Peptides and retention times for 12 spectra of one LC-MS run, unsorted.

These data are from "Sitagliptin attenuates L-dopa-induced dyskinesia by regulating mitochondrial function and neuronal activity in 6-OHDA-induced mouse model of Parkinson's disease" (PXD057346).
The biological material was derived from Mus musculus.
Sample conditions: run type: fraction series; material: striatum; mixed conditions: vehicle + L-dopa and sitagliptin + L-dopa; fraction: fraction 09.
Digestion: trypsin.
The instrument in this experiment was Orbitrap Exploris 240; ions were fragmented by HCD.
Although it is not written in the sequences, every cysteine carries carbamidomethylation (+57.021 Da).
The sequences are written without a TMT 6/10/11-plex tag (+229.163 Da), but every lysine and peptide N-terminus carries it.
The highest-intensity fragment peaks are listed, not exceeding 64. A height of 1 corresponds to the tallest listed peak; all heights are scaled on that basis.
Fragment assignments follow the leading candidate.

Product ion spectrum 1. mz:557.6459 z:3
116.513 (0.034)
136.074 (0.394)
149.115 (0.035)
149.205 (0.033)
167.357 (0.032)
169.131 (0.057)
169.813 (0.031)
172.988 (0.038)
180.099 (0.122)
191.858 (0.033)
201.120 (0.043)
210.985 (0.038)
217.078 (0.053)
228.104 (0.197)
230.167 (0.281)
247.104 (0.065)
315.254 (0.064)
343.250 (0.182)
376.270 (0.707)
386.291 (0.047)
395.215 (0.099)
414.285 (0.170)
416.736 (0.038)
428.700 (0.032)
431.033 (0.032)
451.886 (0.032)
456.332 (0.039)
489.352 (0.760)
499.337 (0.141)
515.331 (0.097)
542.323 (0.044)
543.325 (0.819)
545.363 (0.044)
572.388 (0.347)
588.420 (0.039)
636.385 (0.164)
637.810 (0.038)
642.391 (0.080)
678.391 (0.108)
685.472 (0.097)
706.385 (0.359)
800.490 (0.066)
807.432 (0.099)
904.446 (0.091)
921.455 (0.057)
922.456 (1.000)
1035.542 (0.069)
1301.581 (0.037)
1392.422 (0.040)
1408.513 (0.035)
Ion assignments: b(6) 922.456; b(3) 543.325; y(2) 489.352; y(1) 376.270; immonium Y 136.074; b(4) 706.385; y(3)-CH4SO 572.388; cleaved tag 230.167; b(1) 343.250; b(2) 414.285; y(3) 636.385; a(4) 678.391; b(5) 807.432; a(3) 515.331; y(4)-CH4SO 685.472; b(6)-H2O 904.446; b(7) 1035.542; a(1) 315.254; internal TD 217.078; a(2) 386.291
Suggested sequence: LAEYTDLM(ox)LK - very high
Recorded at 91.2 min

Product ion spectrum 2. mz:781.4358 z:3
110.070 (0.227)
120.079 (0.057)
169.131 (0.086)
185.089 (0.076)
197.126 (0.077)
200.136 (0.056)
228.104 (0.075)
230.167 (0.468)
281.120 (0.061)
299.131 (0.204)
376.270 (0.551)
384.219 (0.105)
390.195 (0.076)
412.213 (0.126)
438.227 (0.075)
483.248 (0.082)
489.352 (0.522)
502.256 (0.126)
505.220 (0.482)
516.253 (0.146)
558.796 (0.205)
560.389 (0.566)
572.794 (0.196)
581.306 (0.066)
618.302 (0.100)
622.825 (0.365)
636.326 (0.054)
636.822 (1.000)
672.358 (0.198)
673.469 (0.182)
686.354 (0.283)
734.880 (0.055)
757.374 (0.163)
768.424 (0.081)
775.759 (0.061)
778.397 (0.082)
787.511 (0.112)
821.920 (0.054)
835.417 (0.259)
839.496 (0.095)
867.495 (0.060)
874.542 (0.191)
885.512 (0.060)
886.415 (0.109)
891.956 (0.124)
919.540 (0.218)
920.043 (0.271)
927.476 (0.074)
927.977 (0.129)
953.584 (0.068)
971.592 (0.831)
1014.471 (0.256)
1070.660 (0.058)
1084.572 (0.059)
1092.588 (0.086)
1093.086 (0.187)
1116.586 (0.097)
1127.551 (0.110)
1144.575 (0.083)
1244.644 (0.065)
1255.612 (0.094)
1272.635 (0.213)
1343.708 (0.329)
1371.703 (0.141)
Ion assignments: b(8)^2+ 636.822; y(7) 971.592; y(3) 560.389; y(1) 376.270; y(2) 489.352; b(2) 505.220; cleaved tag 230.167; a(9) 1343.708; b(9)^2+ 686.354; y(14)^2+ isotope 920.043; b(12)^2+ 835.417; b(6)-NH3 1014.471; y(14)^2+ 919.540; b(8) 1272.635; internal PSN 299.131; b(7)^2+ 572.794; y(6) 874.542; y(4) 673.469; b(4)-NH3 757.374; b(6)^2+ 516.253; b(9) 1371.703; b(14)^2+ isotope 927.977; internal QVPS 412.213; b(13)^2+ 891.956; y(5) 787.511; b(7)-NH3 1127.551; b(5)-NH3 886.415; b(3) 618.302; a(7) 1116.586; b(8)-NH3 1255.612; internal VP-CO 169.131; b(7) 1144.575; internal PSNLA 483.248; b(11)^2+ 778.397; internal VP 197.126; internal PS 185.089; b(1) 390.195; b(14)^2+ 927.476; y(7)-H2O 953.584; a(8) 1244.644; precursor-NH3^3+ 775.759; internal PSN-H2O 281.120; y(8) 1070.660; b(10)^2+ 734.880
Suggested sequence: CDLREQIQVPSNLALK - very high
Recorded at 72.8 min

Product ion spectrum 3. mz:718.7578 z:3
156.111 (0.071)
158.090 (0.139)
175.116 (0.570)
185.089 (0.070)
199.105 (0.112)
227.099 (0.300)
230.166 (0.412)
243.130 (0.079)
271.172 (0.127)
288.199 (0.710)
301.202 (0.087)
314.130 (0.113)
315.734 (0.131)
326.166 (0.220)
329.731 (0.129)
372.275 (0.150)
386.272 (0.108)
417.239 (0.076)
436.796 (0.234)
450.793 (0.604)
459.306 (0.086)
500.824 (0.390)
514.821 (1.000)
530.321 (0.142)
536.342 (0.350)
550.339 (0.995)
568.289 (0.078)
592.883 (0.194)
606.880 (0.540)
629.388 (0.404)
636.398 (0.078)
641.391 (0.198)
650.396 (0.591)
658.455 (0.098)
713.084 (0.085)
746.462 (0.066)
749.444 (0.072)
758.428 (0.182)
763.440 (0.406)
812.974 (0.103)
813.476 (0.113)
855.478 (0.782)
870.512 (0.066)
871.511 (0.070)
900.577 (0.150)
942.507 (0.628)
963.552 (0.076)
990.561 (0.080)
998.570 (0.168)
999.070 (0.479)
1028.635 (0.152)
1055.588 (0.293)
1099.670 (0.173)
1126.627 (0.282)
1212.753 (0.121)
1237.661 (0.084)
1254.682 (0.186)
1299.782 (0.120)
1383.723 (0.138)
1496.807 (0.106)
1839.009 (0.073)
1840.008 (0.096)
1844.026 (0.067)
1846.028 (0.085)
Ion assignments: b(5)^2+ 514.821; b(6)^2+ 550.339; y(7) 855.478; y(2) 288.199; y(8) 942.507; b(4)^2+ 450.793; b(8)^2+ 650.396; y(1) 175.116; b(7)^2+ 606.880; cleaved tag 230.166; b(10)^2+ 763.440; y(5) 629.388; internal PE 227.099; y(9) 1055.588; y(10) 1126.627; internal PEV 326.166; b(8)-H2O^2+ 641.391; y(11) 1254.682; y(6) 758.428; b(6) 1099.670; b(5) 1028.635; b(4) 900.577; y(4) 530.321; y(1)-NH3 158.090; y(12) 1383.723; b(2)^2+ 329.731; y(2)-NH3 271.172; b(7) 1212.753; b(8) 1299.782; b(11)^2+ isotope 813.476; internal SPE 314.130; internal PE-CO 199.105; b(3)^2+ 386.272; y(13) 1496.807; b(11)^2+ 812.974; b(2) 658.455; b(1) 301.202; precursor-NH3^3+ 713.084; y(11)-NH3 1237.661; internal LE 243.130; internal PEVLE 568.289; y(3) 417.239; internal SP 185.089
Suggested sequence: AKLEQALSPEVLELR - very high
Recorded at 79.1 min

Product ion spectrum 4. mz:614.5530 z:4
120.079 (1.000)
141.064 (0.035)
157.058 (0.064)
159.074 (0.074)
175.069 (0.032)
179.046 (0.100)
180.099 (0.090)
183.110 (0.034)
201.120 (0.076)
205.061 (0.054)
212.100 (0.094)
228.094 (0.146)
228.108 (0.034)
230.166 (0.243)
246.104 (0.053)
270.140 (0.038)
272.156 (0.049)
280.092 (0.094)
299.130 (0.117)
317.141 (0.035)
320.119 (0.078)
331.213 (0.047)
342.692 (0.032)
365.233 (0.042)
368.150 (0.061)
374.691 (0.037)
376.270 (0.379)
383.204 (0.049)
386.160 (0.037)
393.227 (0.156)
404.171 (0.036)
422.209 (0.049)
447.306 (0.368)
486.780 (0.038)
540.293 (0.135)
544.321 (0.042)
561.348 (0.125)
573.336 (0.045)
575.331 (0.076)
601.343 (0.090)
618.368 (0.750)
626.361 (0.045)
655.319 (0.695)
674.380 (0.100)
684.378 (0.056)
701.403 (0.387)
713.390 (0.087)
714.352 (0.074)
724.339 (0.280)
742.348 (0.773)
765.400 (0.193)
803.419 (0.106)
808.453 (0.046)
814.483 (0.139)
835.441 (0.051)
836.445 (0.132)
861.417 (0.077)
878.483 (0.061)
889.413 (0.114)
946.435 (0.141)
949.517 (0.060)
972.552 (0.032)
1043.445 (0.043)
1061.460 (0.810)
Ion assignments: immonium F 120.079; b(7) 1061.460; b(4) 742.348; y(4) 618.368; b(3) 655.319; y(5)-CH4SO 701.403; y(1) 376.270; y(2) 447.306; b(4)-H2O 724.339; cleaved tag 230.166; y(5) 765.400; b(1) 393.227; internal SSA-H2O 228.094; b(6) 946.435; y(6)-CH4SO 814.483; b(2) 540.293; y(3) 561.348; b(5) 889.413; y(4)-NH3 601.343; internal FGD 320.119; a(5) 861.417; internal LS 201.120; a(4) 714.352; internal SA 159.074; internal SS-H2O 157.058; y(6) 878.483; y(7) 949.517; internal M(ox)G 205.061; internal SSA 246.104; internal SAI 272.156; y(5)^2+ 383.204; b(7)-H2O 1043.445; y(3)-NH3 544.321; a(1) 365.233; y(5)-NH3^2+ 374.691; internal SASA 317.141; internal SA-H2O 141.064; internal LS-H2O 183.110; y(8)-CH4SO 972.552; internal SS 175.069
Suggested sequence: YFDSFGDLSSASAIM(ox)GNAK - very high
Recorded at 93.6 min

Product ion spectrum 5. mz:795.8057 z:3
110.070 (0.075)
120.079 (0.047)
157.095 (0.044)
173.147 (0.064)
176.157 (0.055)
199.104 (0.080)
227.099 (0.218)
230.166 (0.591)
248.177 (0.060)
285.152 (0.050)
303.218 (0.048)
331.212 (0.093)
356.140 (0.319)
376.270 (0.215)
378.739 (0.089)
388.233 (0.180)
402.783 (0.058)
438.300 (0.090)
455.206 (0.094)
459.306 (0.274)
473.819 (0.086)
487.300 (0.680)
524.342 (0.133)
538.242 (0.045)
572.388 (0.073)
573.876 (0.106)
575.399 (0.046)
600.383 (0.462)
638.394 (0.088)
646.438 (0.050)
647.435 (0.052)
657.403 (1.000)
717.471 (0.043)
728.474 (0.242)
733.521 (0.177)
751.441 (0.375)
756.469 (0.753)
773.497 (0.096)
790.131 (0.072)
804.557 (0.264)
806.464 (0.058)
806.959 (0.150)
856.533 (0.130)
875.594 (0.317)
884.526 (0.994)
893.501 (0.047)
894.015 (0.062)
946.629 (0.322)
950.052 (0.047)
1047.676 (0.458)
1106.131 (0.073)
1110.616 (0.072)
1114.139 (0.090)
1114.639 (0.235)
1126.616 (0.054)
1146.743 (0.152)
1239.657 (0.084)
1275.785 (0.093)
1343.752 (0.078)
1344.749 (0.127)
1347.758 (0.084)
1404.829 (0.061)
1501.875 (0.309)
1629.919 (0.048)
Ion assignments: b(5) 657.403; b(7) 884.526; b(6) 756.469; b(3) 487.300; cleaved tag 230.166; b(4) 600.383; y(6) 1047.676; y(10)^2+ 751.441; y(5) 946.629; internal PEE 356.140; y(4) 875.594; y(10) 1501.875; a(3) 459.306; y(3) 804.557; a(6) 728.474; internal PE 227.099; y(1) 376.270; b(2) 388.233; y(2) 733.521; y(7) 1146.743; y(11)-NH3^2+ 806.959; y(6)^2+ 524.342; a(7) 856.533; y(7)^2+ 573.876; internal PEEV 455.206; y(8) 1275.785; b(1) 331.212; y(4)^2+ 438.300; y(8)^2+ 638.394; y(5)^2+ 473.819; b(10) 1239.657; internal PE-CO 199.104; a(4) 572.388; b(9) 1110.616; precursor-NH3^3+ 790.131; y(9) 1404.829; y(11)-H2O^2+ 806.464; y(3)^2+ 402.783; internal GVQ 285.152; a(1) 303.218; y(11) 1629.919; y(14)^2+ 950.052; internal GV 157.095
Suggested sequence: TGVIGVQPEEVTAAAKK - very high
Recorded at 61.4 min

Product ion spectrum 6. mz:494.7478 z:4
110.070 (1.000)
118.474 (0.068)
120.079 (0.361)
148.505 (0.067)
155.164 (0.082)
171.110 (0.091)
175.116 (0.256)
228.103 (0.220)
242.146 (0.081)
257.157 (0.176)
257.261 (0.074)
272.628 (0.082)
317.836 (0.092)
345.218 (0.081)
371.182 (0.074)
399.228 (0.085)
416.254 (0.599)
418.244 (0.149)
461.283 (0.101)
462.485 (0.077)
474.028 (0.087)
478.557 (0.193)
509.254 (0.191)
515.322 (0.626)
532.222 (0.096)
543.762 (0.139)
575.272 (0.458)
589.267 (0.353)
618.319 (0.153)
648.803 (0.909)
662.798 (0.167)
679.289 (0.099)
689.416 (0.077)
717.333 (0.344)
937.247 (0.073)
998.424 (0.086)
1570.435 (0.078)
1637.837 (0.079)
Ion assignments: immonium H 110.070; y(5) 515.322; y(4) 416.254; immonium F 120.079; b(8)^2+ 589.267; y(1) 175.116; b(7)^2+ 509.254; y(2)-NH3 257.157; b(9)^2+ 662.798; b(4) 618.319; b(2) 418.244; a(3) 461.283; internal VA 171.110; y(4)-NH3 399.228; internal VAA 242.146; y(3) 345.218
Suggested sequence: STAEERNCFHVAAVR - very high
Recorded at 25.8 min

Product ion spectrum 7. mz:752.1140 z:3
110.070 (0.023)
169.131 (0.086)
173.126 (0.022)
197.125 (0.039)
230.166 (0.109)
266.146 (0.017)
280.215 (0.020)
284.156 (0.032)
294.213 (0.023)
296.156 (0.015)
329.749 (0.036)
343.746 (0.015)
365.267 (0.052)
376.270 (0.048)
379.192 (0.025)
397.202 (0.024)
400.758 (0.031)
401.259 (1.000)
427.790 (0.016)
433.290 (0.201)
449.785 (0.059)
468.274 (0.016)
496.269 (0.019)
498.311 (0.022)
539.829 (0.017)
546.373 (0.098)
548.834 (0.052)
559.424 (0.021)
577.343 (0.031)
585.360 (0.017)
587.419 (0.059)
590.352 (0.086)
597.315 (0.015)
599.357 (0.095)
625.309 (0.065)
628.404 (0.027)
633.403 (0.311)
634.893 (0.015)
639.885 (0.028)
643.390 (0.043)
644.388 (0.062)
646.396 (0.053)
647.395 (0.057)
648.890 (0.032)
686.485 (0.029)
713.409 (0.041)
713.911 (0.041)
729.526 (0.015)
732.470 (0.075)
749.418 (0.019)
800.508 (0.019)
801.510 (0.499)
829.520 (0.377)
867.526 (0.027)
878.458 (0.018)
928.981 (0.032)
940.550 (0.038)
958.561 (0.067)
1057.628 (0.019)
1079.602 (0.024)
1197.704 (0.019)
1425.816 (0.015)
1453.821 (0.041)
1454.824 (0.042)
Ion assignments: b(3)^2+ 401.259; b(3) 801.510; y(6) 829.520; y(4) 633.403; y(2) 433.290; cleaved tag 230.166; y(3) 546.373; b(7)^2+ 599.357; internal PV-CO 169.131; b(7)-H2O^2+ 590.352; y(5) 732.470; y(7) 958.561; internal PPTTVE 625.309; b(4)^2+ 449.785; b(1) 587.419; b(6)^2+ 548.834; y(1) 376.270; y(12) isotope 1454.824; y(12) 1453.821; b(9)^2+ isotope 713.911; b(9)^2+ 713.409; internal PV 197.125; y(7)-H2O 940.550; b(8)^2+ 648.890; internal PVS 284.156; b(2) 686.485; b(8)-H2O^2+ 639.885; internal PPTT 397.202; b(1)^2+ 294.213; b(5)^2+ 498.311; a(1) 559.424; y(8) 1057.628; internal PPTTV 496.269; b(7) 1197.704; internal PVS-H2O 266.146; b(6)-H2O^2+ 539.829; internal PPT 296.156; b(2)^2+ 343.746; b(9) 1425.816
Suggested sequence: KVDPPTTVEPVSLGK - very high
Recorded at 61.7 min

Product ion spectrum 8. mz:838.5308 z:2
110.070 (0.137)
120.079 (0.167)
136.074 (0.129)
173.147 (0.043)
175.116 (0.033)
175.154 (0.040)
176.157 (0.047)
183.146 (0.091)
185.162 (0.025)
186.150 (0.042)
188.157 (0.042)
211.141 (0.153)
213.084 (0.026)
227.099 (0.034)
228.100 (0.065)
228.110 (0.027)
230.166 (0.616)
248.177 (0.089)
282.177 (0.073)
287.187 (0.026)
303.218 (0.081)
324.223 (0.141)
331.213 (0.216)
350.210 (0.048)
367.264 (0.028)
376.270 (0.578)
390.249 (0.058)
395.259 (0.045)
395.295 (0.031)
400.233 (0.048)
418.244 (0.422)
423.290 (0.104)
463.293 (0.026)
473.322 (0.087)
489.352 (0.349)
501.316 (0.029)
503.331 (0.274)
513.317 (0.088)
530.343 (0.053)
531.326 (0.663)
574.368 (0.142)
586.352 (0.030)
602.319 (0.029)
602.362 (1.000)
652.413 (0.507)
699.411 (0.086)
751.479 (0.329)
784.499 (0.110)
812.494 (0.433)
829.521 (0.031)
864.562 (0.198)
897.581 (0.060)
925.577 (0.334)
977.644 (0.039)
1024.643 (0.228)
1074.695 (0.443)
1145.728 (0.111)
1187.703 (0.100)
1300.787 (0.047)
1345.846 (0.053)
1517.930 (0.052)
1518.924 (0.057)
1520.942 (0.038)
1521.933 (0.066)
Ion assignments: b(4) 602.362; b(3) 531.326; cleaved tag 230.166; y(1) 376.270; y(3) 652.413; y(7) 1074.695; b(6) 812.494; b(2) 418.244; y(2) 489.352; b(7) 925.577; y(4) 751.479; a(3) 503.331; b(8) 1024.643; b(1) 331.213; y(5) 864.562; internal PI 211.141; a(4) 574.368; internal PII 324.223; immonium Y 136.074; y(8) 1145.728; a(6) 784.499; internal PIIV 423.290; b(9) 1187.703; internal PI-CO 183.146; b(3)-H2O 513.317; b(5) 699.411; a(1) 303.218; internal LAP 282.177; a(7) 897.581; a(2) 390.249; y(10) 1345.846; b(2)-H2O 400.233; b(10) 1300.787; internal LAPI 395.259; y(6) 977.644; precursor-H2O^2+ 829.521; internal PIIVY 586.352
Suggested sequence: TSLAPIIVYIK - very high
Recorded at 99.2 min

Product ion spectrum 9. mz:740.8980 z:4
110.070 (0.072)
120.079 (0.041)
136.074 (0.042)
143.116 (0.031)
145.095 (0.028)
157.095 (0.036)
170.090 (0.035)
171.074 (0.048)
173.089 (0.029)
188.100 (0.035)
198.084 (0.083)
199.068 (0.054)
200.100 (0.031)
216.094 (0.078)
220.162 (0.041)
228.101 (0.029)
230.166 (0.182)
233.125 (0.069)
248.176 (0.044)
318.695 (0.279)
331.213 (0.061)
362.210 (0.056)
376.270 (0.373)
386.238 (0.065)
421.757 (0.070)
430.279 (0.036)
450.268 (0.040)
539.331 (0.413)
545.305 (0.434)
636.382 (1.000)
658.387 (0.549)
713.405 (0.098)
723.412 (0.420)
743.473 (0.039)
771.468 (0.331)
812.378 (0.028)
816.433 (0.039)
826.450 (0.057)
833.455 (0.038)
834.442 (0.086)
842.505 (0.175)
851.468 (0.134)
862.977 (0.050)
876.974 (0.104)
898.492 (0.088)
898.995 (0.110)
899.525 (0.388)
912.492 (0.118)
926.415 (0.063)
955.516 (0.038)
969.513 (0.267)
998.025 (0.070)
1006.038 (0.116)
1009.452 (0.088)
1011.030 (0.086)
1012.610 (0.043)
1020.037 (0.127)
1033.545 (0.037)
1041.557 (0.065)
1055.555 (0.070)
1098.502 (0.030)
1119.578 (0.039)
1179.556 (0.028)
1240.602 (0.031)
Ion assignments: y(3) 636.382; b(4) 658.387; b(3) 545.305; y(4) 723.412; y(2) 539.331; b(7) 899.525; y(1) 376.270; b(5) 771.468; y(3)^2+ 318.695; b(17)^2+ 969.513; cleaved tag 230.166; b(6) 842.505; y(5) 851.468; b(18)^2+ 1020.037; b(16)^2+ 912.492; b(15)^2+ 876.974; b(12)^2+ 713.405; b(18)-H2O^2+ 1011.030; y(5)-NH3 834.442; internal NT-H2O 198.084; internal NT 216.094; b(19)^2+ 1055.555; b(1) 331.213; b(14)^2+ 826.450; y(4)^2+ 362.210; b(8) 1012.610; immonium Y 136.074; b(20)^2+ 1119.578; a(5) 743.473; y(5)-H2O 833.455; b(2) 430.279; internal NT-CO 188.100; internal AQ 200.100; internal TA 173.089; internal TA-CO 145.095
Suggested sequence: TVDLLAGLGAERPETANTAQSPYK - very high
Recorded at 77.8 min

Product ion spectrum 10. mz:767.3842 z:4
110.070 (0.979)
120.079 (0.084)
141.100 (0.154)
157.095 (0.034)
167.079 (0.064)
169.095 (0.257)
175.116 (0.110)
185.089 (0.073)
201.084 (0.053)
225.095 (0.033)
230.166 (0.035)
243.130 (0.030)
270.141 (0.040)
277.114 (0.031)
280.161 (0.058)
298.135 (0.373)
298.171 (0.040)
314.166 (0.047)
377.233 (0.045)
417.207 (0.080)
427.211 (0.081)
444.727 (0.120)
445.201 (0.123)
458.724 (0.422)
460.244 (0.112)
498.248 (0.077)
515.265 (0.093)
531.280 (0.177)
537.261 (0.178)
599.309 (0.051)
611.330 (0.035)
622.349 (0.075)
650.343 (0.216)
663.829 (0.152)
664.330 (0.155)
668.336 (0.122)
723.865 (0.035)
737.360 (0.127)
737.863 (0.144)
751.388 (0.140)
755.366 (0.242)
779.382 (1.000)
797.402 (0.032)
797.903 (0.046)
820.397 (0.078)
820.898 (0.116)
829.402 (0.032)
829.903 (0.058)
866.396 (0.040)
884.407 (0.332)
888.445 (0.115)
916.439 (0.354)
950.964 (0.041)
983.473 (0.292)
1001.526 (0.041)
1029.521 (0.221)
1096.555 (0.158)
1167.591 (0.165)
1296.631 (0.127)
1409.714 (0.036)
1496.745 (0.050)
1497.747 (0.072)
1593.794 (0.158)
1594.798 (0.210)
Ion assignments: b(4) 779.382; immonium H 110.070; b(5)^2+ 458.724; internal PAE 298.135; b(5) 916.439; y(8) 884.407; y(9) 983.473; internal PA 169.095; y(7) 755.366; b(6) 1029.521; b(3) 650.343; y(15) isotope 1594.798; b(2) 537.261; y(5) 531.280; y(11) 1167.591; y(10) 1096.555; y(15) 1593.794; b(9)^2+ isotope 664.330; internal PA-CO 141.100; b(9)^2+ 663.829; b(10)^2+ isotope 737.863; a(4) 751.388; b(10)^2+ 737.360; y(12) 1296.631; internal PAEF 445.201; y(6) 668.336; b(12)-H2O^2+ isotope 820.898; a(5) 888.445; y(4) 460.244; y(1) 175.116; b(6)^2+ 515.265; immonium F 120.079; internal PSLE 427.211; b(12)-H2O^2+ 820.397; internal PSLEA 498.248; a(3) 622.349; internal PS 185.089; y(14) isotope 1497.747; internal PS-H2O 167.079; internal PSL-H2O 280.161; b(12)^2+ isotope 829.903; internal AE 201.084; b(8)^2+ 599.309; y(14) 1496.745; internal LEA 314.166; y(15)^2+ isotope 797.903; b(1) 377.233; a(6) 1001.526; internal PSL 298.171; y(8)-H2O 866.396; y(13) 1409.714; cleaved tag 230.166; internal PSLEAL 611.330; internal GV 157.095; internal SH 225.095; b(12)^2+ 829.402; y(15)^2+ 797.402; internal EF 277.114; internal LE 243.130
Suggested sequence: FCLEHLPAEFPSLEALVESHAGVER - very high
Recorded at 103.7 min

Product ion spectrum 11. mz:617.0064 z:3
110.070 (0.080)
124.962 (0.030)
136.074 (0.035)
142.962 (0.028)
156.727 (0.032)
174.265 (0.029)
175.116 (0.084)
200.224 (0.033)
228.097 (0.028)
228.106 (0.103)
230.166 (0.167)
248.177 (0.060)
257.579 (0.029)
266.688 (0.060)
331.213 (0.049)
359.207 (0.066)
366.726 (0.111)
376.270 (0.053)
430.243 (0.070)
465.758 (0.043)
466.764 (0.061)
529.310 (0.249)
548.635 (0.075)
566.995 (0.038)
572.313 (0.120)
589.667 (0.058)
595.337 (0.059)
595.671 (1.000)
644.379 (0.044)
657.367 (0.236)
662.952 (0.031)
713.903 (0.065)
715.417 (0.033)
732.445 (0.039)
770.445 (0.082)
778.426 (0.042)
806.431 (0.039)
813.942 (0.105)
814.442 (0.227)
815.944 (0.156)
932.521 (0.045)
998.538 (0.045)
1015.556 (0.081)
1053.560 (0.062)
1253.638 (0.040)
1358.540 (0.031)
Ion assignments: precursor-CH4SO^3+ 595.671; b(3) 529.310; b(4) 657.367; cleaved tag 230.166; y(4)^2+ 366.726; y(1) 175.116; b(5) 770.445; y(7)-CH4SO 1015.556; b(2) 430.243; b(1) 359.207; b(8)-CH4SO 1053.560; y(6)^2+ 466.764; y(2)^2+ 266.688; y(6) 932.521; y(3)-NH3 644.379; b(10)-CH4SO 1253.638; y(4) 732.445; y(4)-NH3 715.417
Suggested sequence: EAVQLM(ox)AEAEKR - very high
Recorded at 38.0 min

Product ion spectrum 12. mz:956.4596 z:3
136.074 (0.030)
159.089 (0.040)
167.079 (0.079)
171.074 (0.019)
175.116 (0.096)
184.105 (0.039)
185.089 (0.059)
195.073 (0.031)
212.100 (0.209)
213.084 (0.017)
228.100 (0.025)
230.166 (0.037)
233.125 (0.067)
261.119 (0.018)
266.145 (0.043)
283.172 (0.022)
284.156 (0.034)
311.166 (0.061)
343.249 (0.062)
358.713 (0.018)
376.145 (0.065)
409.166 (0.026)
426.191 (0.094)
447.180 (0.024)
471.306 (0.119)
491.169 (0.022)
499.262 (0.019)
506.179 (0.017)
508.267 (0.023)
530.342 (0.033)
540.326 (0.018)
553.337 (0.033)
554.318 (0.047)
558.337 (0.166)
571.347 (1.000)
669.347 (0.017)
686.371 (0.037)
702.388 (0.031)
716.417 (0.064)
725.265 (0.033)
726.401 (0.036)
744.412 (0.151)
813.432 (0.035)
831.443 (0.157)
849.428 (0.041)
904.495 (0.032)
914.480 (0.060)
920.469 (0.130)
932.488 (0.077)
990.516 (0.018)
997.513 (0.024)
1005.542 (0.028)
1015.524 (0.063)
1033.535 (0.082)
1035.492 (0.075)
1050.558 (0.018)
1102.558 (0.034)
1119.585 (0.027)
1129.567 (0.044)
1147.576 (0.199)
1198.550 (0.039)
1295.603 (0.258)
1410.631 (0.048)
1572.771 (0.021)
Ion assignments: y(5) 571.347; y(11) 1295.603; internal NP 212.100; b(8) 1147.576; b(3) 558.337; b(5) 831.443; b(4) 744.412; y(8) 920.469; b(2) 471.306; y(1) 175.116; internal PNVD 426.191; b(7) 1033.535; internal PS-H2O 167.079; b(6) 932.488; y(9) 1035.492; internal PY-CO 233.125; internal DPY 376.145; a(4) 716.417; b(7)-H2O 1015.524; b(1) 343.249; internal PNV 311.166; b(6)-H2O 914.480; internal PS 185.089; y(12) 1410.631; y(5)-NH3 554.318; b(8)-H2O 1129.567; internal PSV-H2O 266.145; y(7) 849.428; immonium W 159.089; y(10) 1198.550; internal NP-CO 184.105; y(6) 686.371; cleaved tag 230.166; b(4)-H2O 726.401; b(5)-H2O 813.432; internal PSV 284.156; y(5)-H2O 553.337; a(3) 530.342; internal PYDAYD 725.265; a(6) 904.495; immonium Y 136.074; a(7) 1005.542; a(8) 1119.585; internal PYDA 447.180; internal DPYD 491.169; b(12) 1572.771; internal PY 261.119; b(3)-H2O 540.326; y(6)-NH3 669.347; internal DP 213.084
Suggested sequence: IQSWSTTNPNVDPYDAYDPSVLR - very high
Recorded at 93.1 min